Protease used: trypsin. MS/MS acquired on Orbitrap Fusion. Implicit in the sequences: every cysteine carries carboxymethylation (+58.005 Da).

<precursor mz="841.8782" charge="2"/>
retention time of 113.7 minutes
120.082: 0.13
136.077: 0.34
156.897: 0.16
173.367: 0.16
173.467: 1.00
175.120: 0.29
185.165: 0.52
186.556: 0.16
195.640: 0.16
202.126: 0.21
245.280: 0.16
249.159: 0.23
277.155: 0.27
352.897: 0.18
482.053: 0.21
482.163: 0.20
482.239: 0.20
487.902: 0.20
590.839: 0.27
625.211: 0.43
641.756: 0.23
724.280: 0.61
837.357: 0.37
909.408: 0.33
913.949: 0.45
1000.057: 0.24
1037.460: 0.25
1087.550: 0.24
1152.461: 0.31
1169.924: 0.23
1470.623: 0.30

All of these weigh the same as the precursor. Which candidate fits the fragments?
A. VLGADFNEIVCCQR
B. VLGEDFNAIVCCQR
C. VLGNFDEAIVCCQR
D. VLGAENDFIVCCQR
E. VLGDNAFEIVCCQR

The answer is C.

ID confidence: 99%
Fragment annotation: 175.120 [y1+ +R], 625.211 [y4+ +CCQ], 724.280 [y5+ +V], 837.357 [y6+ +I], 1037.460 [y8+ +EA], 1152.461 [y9+ +D], 1470.623 [y12+ +GNF], 641.756 [y10-NH3++], 185.165 [a2+], 120.082 [immonium F]